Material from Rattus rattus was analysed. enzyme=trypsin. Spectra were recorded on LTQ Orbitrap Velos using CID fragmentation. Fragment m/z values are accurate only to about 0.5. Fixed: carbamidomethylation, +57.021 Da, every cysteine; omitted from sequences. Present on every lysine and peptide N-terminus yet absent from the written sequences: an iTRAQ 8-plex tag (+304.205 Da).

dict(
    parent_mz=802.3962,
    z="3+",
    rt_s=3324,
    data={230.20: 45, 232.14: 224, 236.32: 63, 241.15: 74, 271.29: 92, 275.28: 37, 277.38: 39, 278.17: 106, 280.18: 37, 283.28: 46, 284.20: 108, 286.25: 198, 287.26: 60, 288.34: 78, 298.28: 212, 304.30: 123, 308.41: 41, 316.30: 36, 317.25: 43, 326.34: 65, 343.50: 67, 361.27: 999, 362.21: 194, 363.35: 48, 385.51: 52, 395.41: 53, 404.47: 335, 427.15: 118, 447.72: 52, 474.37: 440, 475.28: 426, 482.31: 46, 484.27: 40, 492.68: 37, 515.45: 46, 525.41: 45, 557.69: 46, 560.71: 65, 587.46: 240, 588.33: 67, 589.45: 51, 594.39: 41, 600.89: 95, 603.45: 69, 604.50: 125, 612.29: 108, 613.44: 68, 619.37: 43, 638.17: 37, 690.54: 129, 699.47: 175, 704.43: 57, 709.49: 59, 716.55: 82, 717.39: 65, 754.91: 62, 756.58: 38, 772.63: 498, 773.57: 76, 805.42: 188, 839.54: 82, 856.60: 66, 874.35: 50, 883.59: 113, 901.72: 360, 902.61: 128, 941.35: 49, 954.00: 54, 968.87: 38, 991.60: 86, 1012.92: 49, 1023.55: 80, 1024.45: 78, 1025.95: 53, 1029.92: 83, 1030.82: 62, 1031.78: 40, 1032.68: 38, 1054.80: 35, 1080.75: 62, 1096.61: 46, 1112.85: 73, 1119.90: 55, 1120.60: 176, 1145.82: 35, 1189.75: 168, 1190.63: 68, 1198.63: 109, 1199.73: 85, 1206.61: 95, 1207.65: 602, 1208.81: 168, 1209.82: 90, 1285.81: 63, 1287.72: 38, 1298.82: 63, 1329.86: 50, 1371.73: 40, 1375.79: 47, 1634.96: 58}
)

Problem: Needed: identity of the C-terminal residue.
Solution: Arginine, i.e. R.

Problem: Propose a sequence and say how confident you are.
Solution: VAQSDGEESPAEEGQLLGER
How sure: firm, 99%

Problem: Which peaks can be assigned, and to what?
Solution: y2 304.30; y3 361.27; y4 474.37; y5 587.46; y11 1198.63; y12 1285.81; b1 404.47; b3 603.45; b4 690.54; b5 805.42; b7 991.60; b8 1120.60; b9 1207.65; b9^2 604.50; b11 1375.79; y2-H2O 286.25; y8-H2O 883.59; b9-H2O 1189.75; b10-NH3 1287.72; y14^2 or y7 772.63; y8 or y17^2 901.72; y3 13C 362.21; y5 13C 588.33; y11 13C 1199.73; b9 13C 1208.81